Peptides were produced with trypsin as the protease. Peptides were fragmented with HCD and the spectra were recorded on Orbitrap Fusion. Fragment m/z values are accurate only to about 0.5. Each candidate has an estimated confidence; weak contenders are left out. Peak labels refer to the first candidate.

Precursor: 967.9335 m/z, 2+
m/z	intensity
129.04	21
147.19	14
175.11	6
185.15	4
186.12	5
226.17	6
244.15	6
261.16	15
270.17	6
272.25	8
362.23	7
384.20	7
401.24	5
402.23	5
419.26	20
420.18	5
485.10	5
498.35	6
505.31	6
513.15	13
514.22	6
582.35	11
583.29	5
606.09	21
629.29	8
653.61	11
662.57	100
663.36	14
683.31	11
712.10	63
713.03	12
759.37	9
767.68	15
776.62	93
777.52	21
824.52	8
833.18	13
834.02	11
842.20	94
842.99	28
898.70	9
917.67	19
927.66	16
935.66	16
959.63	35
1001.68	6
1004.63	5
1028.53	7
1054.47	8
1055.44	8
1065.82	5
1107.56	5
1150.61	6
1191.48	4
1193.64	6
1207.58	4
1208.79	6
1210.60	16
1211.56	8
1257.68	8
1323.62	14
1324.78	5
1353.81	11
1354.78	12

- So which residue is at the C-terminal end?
  K, lysine.

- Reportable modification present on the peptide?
  Yes. What should be reported: trioxidation on C2.

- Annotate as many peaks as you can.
  147.19 (y1 +K); 261.16 (y2 +N); 362.23 (y3 +T); 419.26 (y4 +G); 582.35 (y5 +Y); 683.31 (y6 +T); 1054.47 (y9 +ENQ); 1210.60 (y10 +R); 606.09 (y10 2+); 1323.62 (y11 +L); 662.57 (y11 2+); 712.10 (y12 2+ +V); 776.62 (y13 2+ +E); 842.20 (y14 2+ +M); 917.67 (y15 2+ +C(+47.98)); 384.20 (b3 +TC(+47.98)M); 513.15 (b4 +E); 129.04 (y1-H2O); 244.15 (y2-NH3); 401.24 (y4-H2O); 402.23 (y4-NH3); 1193.64 (y10-NH3); 1107.56 (b9-NH3); 485.10 (a4); 420.18 (y4 M+1); 514.22 (b4 M+1); 583.29 (y5 M+1); 1211.56 (y10 M+1); 1324.78 (y11 M+1)

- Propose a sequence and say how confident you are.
  TC(+47.98)MEVLRENQTYGTNK
Reliability: fairly high

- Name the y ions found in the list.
  y1, y2, y3, y4, y5, y6, y9, y10, y11, y12, y13, y14 and y15.

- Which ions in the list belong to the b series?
  b3 and b4.

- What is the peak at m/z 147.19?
  The peak at m/z 147.19 belongs to y1, i.e. the last residue (K), charge 1+.

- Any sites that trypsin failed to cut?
  The number of missed sites is 1: after R7.